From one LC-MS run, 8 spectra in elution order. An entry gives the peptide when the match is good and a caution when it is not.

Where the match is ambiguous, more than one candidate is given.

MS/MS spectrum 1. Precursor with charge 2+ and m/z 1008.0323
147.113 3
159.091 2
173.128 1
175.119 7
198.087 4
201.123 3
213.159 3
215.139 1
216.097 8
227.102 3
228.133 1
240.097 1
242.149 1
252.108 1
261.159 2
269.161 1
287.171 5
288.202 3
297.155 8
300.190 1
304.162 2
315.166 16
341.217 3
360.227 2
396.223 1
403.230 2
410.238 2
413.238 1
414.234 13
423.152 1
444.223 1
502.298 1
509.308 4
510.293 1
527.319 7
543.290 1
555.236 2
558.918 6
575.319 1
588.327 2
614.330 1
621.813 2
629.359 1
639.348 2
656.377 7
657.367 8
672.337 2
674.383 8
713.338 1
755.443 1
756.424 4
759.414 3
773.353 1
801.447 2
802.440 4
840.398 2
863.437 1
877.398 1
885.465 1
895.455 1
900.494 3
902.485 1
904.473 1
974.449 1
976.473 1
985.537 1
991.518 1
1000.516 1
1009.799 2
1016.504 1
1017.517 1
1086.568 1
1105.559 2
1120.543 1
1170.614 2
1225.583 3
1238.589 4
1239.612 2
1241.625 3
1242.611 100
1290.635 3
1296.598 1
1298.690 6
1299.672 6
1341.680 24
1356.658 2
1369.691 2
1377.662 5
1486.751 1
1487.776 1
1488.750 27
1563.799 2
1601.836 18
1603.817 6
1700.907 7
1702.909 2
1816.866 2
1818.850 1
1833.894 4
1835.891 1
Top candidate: NTVVLFVPQ(deam)QEAWVVER, 0.55 / NTVVLFVPQQ(deam)EAWVVER, 0.40
These differ only in where the modification sits.
Fragment ions under the best match: 1242.611 y10 | 1488.750 y12 | 1341.680 y11 | 1601.836 y13 | 315.166 b3 | 414.234 b4 | 657.367 b6-NH3 | 216.097 b2 | 674.383 b6 | 297.155 b3-H2O | 656.377 b6-H2O | 1700.907 y14 | 175.119 y1 | 527.319 b5 | 287.171 a3 | 198.087 b2-H2O | 756.424 b7-NH3 | 509.308 b5-H2O | 900.494 y15²⁺ | 213.159 internal-VL | 201.123 internal-TV | 227.102 internal-PQ(deam) | 759.414 y6 | 1225.583 y10-NH3 | 360.227 internal-VLF | 403.230 y3 | 621.813 y10²⁺ | 261.159 internal-LF | 159.091 imm. W | 304.162 y2 | 173.128 internal-TV-CO | 755.443 b7-H2O | 300.190 internal-TVV | 396.223 b4-H2O | 510.293 b5-NH3 | 502.298 y4

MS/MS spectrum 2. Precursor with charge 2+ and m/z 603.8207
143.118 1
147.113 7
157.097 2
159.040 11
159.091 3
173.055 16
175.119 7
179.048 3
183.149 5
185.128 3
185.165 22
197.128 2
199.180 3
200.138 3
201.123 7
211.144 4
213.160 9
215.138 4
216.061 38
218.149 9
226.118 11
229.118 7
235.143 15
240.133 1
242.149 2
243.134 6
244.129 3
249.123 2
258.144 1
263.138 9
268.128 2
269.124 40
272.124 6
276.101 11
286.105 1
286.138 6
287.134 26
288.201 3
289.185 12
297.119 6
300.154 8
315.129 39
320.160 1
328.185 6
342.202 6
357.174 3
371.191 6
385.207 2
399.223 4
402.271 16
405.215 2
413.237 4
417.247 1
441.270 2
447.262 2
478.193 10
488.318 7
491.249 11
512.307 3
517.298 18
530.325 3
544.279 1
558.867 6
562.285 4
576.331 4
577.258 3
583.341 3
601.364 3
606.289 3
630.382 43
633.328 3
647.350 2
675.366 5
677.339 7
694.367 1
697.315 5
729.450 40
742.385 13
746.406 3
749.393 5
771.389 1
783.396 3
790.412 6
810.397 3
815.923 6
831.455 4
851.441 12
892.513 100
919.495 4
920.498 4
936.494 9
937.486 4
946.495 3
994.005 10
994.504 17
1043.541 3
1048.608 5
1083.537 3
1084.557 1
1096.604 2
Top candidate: (carb)-DGVYVLDLAAK, 0.99
Molecular formula: C54H87N13O18
Theoretical neutral mass: 1205.6292 Da
Stretches of unproven order: none
Fragment ions: 892.513 y8 | 630.382 y6 | 729.450 y7 | 315.129 b3 | 216.061 b2 | 287.134 a3 | 185.165 internal-VL-CO | 517.298 y5 | 402.271 y4 | 235.143 internal-VY-CO | 289.185 y3 | 159.040 b1 | 491.249 internal-YVLD | 478.193 b4 | 263.138 internal-VY | 218.149 y2 | 213.160 internal-VL | 300.154 internal-DLA | 229.118 internal-LD | 201.123 y2-NH3 | 147.113 y1 | 297.119 b3-H2O | 371.191 internal-DLAA | 328.185 internal-VLD | 342.202 internal-LDL | 1048.608 y10 | 413.237 internal-LDLA | 185.128 internal-LA | 577.258 b5 | 200.138 y2-H2O | 157.097 internal-GV | 441.270 internal-VLDL | 320.160 internal-GVY

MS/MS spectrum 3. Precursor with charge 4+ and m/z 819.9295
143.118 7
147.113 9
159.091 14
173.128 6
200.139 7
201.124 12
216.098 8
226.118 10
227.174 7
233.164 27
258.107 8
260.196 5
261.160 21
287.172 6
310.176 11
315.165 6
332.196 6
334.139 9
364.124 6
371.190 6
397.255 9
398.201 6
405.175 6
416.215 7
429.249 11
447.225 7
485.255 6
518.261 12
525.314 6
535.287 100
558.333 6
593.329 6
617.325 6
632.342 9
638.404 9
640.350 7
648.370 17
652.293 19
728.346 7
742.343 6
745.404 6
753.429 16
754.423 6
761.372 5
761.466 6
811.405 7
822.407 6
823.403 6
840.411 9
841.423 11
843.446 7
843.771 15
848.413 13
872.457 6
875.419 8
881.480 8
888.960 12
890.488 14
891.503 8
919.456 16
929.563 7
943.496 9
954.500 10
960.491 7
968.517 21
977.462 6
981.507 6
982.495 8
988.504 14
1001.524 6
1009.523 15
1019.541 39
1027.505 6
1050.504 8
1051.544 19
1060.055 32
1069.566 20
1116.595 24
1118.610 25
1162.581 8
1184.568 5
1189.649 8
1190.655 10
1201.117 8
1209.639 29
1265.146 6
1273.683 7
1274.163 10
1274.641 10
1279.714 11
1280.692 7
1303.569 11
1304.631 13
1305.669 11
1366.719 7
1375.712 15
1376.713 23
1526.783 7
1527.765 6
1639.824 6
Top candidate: LSNTGSGLQWLTGALHLC(cam)SPLTSQDIQHLK at M+1, 0.90
Molecular formula: C143H231N41O45S
Theoretical neutral mass: 3274.6768 Da
Stretches of unproven order: L1-S2, G5-L8, G13-L15, P20-L21
Fragment ions: 535.287 y9²⁺ | 1060.055 y19²⁺ | 1209.639 y21²⁺ | 1116.595 y20²⁺ | 968.517 y8 | 1069.566 y9 | 1051.544 y9-H2O | 753.429 y6 | 1009.523 y18²⁺ | 159.091 imm. W | 888.960 y15²⁺ | 201.124 b2 | 1279.714 y11 | 840.411 b9-H2O | 147.113 y1 | 397.255 y3 | 638.404 y5 | 216.098 internal-NT | 881.480 y7 | 1201.117 y21-NH3²⁺ | 1273.683 y22²⁺ | 1526.783 y13 | 416.215 b4 | 640.350 y11²⁺ | 1366.719 y12 | 173.128 a2 | 1265.146 y22-NH3²⁺ | 315.165 b3 | 1639.824 y14 | 525.314 y4 | 485.255 internal-GLQW | 287.172 a3 | 398.201 b4-H2O | 260.196 y2

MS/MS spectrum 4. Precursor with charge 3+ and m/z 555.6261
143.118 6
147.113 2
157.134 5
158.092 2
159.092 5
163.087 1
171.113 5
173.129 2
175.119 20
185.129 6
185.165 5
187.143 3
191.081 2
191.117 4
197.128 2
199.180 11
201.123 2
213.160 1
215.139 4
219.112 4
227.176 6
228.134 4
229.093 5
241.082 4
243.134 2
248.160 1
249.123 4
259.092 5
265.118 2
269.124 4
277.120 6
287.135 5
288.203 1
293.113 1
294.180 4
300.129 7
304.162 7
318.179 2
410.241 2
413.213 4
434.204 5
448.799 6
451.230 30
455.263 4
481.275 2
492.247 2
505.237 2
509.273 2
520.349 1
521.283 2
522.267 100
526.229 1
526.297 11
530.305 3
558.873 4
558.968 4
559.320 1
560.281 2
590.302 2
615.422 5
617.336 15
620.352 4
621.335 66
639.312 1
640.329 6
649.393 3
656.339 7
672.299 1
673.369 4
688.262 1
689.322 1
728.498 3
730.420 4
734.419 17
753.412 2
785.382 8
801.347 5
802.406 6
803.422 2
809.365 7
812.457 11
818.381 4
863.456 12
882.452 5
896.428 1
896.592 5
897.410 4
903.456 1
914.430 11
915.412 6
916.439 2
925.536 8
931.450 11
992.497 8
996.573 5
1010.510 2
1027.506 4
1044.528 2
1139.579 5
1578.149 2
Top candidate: LLNNAFEELVAFQ(deam)R, 0.99
Molecular formula: C76H117N19O23
Theoretical neutral mass: 1663.8570 Da
Stretches of unproven order: none
Fragment ions: 522.267 y4 | 621.335 y5 | 451.230 y3 | 175.119 y1 | 734.419 y6 | 863.456 y7 | 931.450 b8 | 914.430 b8-NH3 | 199.180 a2 | 526.297 b5 | 785.382 b7-NH3 | 992.497 y8 | 656.339 b6-NH3 | 300.129 internal-NNA | 304.162 y2 | 143.118 internal-VA-CO | 227.176 b2 | 277.120 internal-FE | 802.406 b7 | 185.165 internal-LV-CO | 171.113 internal-VA | 287.135 y2-NH3 | 1139.579 y9 | 229.093 internal-NN | 259.092 internal-EE | 434.204 y3-NH3 | 673.369 b6 | 413.213 internal-LNNA | 1027.506 b9-NH3 | 215.139 internal-EL-CO | 191.117 internal-AF-CO | 455.263 b4 | 219.112 internal-AF | 249.123 internal-FE-CO | 241.082 internal-EE-H2O | 228.134 internal-LN | 158.092 y1-NH3 | 509.273 b5-NH3 | 1044.528 b9 | 243.134 internal-EL | 505.237 y4-NH3 | 318.179 internal-VAF | 213.160 internal-LV | 903.456 a8

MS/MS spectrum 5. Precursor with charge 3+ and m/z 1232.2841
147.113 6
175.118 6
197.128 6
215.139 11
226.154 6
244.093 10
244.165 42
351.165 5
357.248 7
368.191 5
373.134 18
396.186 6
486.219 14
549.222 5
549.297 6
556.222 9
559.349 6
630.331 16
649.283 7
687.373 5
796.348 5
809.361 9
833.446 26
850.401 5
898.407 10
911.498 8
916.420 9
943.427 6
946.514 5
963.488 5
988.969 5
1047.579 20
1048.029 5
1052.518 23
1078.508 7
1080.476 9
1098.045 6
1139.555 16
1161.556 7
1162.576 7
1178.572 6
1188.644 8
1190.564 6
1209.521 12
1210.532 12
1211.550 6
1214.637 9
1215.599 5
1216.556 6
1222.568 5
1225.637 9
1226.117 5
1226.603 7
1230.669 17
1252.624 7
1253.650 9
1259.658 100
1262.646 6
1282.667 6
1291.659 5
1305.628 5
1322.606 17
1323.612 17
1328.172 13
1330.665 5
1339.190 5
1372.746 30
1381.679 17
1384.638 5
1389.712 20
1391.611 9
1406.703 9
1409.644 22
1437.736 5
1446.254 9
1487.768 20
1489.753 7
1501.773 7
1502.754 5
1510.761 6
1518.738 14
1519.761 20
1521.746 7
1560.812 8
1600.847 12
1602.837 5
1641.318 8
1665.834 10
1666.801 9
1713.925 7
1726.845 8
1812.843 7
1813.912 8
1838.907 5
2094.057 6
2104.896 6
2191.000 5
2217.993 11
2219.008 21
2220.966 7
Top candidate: EIGNC(cam)TQITNLDLQHNELLDLPDTIGNLSSLSR at M+1, 0.90
Molecular formula: C155H257N45O57S
Theoretical neutral mass: 3692.8316 Da
Stretches of unproven order: E1-C5, T6-Q7, N10-L11, D12-Q14, H15-E17, P22-D23, T24-I25, G26-L28, S29-S32
Fragment ions: 1259.658 y12 | 1372.746 y13 | 833.446 y8 | 1047.579 y10 | 1389.712 y25²⁺ | 1487.768 y14 | 630.331 y12²⁺ | 1600.847 y15 | 215.139 a2 | 898.407 b8-H2O | 1446.254 y26²⁺ | 916.420 b8 | 556.222 b5-H2O | 1225.637 y22²⁺ | 1560.812 y28²⁺ | 1161.556 b20²⁺ | 1501.773 y27-NH3²⁺ | 1713.925 y16 | 549.297 y5 | 2094.057 y19 | 396.186 b4-H2O | 175.118 y1 | 1330.665 y24-NH3²⁺ | 1339.190 y24²⁺ | 1437.736 y26-NH3²⁺

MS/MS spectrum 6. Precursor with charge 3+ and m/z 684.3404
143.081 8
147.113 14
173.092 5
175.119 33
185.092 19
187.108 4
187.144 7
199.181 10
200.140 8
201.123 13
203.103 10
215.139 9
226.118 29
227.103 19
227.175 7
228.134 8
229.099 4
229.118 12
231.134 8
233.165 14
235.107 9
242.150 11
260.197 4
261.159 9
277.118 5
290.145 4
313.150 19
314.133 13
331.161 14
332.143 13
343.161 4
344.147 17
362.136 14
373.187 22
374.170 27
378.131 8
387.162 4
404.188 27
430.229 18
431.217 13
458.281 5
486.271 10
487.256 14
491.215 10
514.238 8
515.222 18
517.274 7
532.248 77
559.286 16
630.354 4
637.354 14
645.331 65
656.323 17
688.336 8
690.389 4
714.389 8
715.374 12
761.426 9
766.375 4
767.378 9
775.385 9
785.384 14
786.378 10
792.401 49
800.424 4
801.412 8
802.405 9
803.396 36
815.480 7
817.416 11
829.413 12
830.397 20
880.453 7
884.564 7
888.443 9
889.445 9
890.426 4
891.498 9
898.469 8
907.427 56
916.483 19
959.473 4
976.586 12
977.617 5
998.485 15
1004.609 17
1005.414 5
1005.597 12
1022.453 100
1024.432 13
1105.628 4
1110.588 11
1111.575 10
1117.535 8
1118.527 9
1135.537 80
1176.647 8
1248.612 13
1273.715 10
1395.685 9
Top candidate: TTQVPQ(deam)FILDDFIQNDR, 0.85 / TTQ(deam)VPQFILDDFIQNDR, 0.10
These differ only in where the modification sits.
Molecular formula: C91H139N23O31
Theoretical neutral mass: 2050.0007 Da
Stretches of unproven order: P5-Q6
Fragment ions under the best match: 1022.453 y8 | 1135.537 y9 | 532.248 y4 | 645.331 y5 | 907.427 y7 | 792.401 y6 | 803.396 b7 | 175.119 y1 | 404.188 y3 | 374.170 internal-PQ(deam)F | 313.150 b3-H2O | 185.092 b2-H2O | 227.103 internal-PQ(deam) | 916.483 b8 | 430.229 b4 | 515.222 y4-NH3 | 656.323 b6 | 344.147 internal-LDD | 487.256 internal-PQ(deam)FI | 233.165 internal-FI-CO | 785.384 b7-H2O | 331.161 b3 | 314.133 b3-NH3 | 201.123 internal-LD-CO | 1248.612 y10 | 229.118 internal-LD | 242.150 internal-IQ | 203.103 b2 | 199.181 internal-IL-CO | 491.215 internal-LDDF | 1395.685 y11 | 261.159 internal-FI | 898.469 b8-H2O | 1117.535 y9-H2O | 228.134 internal-QV | 200.140 internal-QV-CO | 514.238 y4-H2O | 378.131 internal-DDF | 227.175 internal-IL | 1005.414 y8-NH3 | 277.118 internal-Q(deam)F | 387.162 y3-NH3 | 290.145 y2

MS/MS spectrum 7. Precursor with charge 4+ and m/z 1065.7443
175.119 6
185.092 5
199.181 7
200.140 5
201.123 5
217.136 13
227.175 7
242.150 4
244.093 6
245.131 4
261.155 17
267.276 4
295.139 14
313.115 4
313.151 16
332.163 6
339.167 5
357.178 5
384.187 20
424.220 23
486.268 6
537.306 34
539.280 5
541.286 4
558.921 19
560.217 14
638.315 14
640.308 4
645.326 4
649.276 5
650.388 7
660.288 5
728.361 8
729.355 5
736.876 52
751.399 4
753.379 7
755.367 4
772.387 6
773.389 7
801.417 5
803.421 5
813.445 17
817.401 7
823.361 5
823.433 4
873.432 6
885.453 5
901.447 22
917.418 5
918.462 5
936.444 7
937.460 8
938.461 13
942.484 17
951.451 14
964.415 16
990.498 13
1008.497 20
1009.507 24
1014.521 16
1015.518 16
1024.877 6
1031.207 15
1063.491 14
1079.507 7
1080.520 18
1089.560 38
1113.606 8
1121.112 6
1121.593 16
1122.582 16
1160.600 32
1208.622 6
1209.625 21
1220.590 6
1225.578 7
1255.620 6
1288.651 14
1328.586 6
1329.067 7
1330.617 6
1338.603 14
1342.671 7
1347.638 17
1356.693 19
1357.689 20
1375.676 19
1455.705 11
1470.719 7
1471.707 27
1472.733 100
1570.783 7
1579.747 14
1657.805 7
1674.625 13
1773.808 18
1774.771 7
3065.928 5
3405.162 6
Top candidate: MLSLAEQQLVDC(cam)AQDFNNHGC(cam)QGGLPSQAFEYILYNK at M+1, 0.25 / MLSLAEQQLVDC(cam)AQDFNN(deam)HGC(cam)QGGLPSQAFEYILYNK, 0.20 / MLSLAEQQLVDC(cam)AQDFN(deam)NHGC(cam)QGGLPSQAFEYILYNK, 0.20 / MLSLAEQQLVDC(cam)AQDFNNHGC(cam)Q(deam)GGLPSQAFEYILYNK, 0.15
Fragment ions under the best match: 1472.733 y12 | 736.876 y12²⁺ | 1089.560 y8 | 537.306 y4 | 1160.600 y9 | 424.220 y3 | 901.447 b8 | 384.187 internal-PSQA | 1357.689 y11-H2O | 1375.676 y11 | 813.445 y6 | 942.484 y7 | 261.155 y2 | 1015.518 b9 M+1 | 1014.521 b9 | 313.151 internal-PSQ | 295.139 internal-PSQ-H2O | 1288.651 y10 | 217.136 a2 | 1455.705 y12-NH3 | 728.361 y12-NH3²⁺ | 1113.606 b10 | 650.388 y5 | 1329.067 b24-NH3²⁺ | 227.175 internal-IL | 773.389 b7 | 199.181 internal-IL-CO | 1328.586 b24-H2O²⁺ | 244.093 internal-QD | 332.163 b3 | 185.092 internal-PS | 201.123 internal-LS | 245.131 b2 | 645.326 b6 | 755.367 b7-H2O | 242.150 internal-QL

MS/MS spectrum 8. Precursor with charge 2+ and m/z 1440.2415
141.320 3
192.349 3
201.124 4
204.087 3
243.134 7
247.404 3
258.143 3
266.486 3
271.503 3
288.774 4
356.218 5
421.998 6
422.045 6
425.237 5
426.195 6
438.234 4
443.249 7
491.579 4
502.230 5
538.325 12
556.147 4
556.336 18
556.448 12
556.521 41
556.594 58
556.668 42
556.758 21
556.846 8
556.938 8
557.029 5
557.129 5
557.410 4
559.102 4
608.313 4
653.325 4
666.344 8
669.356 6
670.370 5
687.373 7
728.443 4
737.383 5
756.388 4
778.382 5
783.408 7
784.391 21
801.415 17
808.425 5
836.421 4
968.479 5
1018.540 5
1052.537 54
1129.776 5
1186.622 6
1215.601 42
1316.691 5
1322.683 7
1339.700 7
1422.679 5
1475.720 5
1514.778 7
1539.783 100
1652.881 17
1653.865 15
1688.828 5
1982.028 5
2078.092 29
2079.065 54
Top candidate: TVLELMNPEAQLPQVYPFAADLYQK at M+1, 0.90
Molecular formula: C133H204N30O39S
Theoretical neutral mass: 2877.4623 Da
Stretches of unproven order: T1-V2, L3-E4, P8-Q11, P13-V15, P17-F18, D21-L22, Y23-K25
Fragment ions: 1539.783 y13 | 1052.537 y9 | 1215.601 y10 | 784.391 b7-NH3 | 556.336 b5 | 1652.881 y14 | 801.415 b7 | 538.325 b5-H2O | 666.344 y5 | 1339.700 b12 | 243.134 internal-LE | 1322.683 b12-NH3 | 783.408 b7-H2O | 443.249 b4 | 687.373 b6 | 669.356 b6-H2O | 426.195 internal-PEAQ | 737.383 y6 | 808.425 y7 | 502.230 internal-PFAAD | 425.237 b4-H2O | 356.218 internal-LEL | 201.124 b2 | 438.234 y3 | 258.143 y2-NH3

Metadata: This sample is of Homo sapiens origin. The sample: strain: NB4; material: cells; medium: RPMI-1640; method: label-free nanoLC-MS/MS, Q Exactive, Top10 HCD. Cleavage enzyme: trypsin. Ion dissociation was performed by HCD.